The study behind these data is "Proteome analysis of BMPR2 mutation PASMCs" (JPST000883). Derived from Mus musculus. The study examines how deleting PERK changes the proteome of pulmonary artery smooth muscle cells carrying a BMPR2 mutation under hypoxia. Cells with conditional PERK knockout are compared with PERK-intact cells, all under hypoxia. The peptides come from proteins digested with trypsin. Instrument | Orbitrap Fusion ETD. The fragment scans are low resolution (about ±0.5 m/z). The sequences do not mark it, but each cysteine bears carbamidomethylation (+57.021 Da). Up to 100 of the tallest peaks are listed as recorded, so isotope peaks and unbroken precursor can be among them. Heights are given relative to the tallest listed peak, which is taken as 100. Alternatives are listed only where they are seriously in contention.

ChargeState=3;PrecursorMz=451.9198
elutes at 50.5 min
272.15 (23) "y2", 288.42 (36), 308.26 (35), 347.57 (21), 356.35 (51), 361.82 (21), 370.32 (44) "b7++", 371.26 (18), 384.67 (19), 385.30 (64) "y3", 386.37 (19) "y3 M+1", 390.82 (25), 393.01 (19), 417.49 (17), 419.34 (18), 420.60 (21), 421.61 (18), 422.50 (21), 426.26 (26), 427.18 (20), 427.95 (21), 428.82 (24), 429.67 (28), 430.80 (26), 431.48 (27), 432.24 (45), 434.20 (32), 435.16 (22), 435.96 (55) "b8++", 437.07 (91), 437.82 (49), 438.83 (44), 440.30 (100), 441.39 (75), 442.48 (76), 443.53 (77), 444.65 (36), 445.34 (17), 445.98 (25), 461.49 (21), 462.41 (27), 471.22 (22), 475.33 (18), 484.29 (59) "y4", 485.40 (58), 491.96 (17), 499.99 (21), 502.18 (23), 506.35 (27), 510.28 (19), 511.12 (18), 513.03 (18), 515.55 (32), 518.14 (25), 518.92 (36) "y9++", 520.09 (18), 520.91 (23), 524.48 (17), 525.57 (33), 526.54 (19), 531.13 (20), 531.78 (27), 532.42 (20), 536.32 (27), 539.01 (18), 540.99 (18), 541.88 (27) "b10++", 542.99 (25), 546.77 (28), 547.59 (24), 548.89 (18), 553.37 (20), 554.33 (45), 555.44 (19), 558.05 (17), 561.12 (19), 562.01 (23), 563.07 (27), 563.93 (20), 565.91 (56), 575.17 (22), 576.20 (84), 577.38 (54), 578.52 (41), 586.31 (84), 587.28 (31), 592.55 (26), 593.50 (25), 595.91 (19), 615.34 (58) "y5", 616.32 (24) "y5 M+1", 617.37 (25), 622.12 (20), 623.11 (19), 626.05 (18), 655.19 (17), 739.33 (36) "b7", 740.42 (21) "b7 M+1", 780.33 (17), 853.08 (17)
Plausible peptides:
#1 GFIHNGIMVLPR - 99%
Molecular formula: C62H100N18O14S
Calculated monoisotopic mass: 1352.7387 Da
Explained intensity: 15%
Backbone bonds with an ion: 5 of 11